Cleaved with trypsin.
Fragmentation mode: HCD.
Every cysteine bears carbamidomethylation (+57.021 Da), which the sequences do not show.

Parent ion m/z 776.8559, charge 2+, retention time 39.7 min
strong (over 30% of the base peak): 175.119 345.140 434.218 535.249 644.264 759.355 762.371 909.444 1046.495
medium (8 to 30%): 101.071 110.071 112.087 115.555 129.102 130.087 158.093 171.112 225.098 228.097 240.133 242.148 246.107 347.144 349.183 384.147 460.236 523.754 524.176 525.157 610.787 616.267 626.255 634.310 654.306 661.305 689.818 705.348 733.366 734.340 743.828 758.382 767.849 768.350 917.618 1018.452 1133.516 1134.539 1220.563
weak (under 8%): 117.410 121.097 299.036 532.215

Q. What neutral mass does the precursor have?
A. 1551.697 Da, where the mass equals 2 times (m/z − 1.00728).

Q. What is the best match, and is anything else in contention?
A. SSASSSHFGAVGESSR (very high)

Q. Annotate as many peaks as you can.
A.
- y1, 175.119
- y3, 349.183
- y5, 535.249
- y6, 634.310
- y7, 705.348
- y8, 762.371
- y9, 909.444
- y10, 1046.495
- y10++, 523.754
- y11, 1133.516
- y12, 1220.563
- y12++, 610.787
- y13++, 654.306
- y14++, 689.818
- b3, 246.107
- b7, 644.264
- b11, 1018.452
- y1-NH3, 158.093
- b3-H2O, 228.097
- b7-H2O, 626.255
- a7, 616.267
- prec-H2O++, 767.849
- prec-NH3++, 768.350
- AV internal, 171.112
- SH internal, 225.098
- immonium H, 110.071
- immonium R-NH3, 112.087

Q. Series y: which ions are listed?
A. y1, y3, y5, y6, y7, y8, y9, y10, y11, y12, y13 and y14.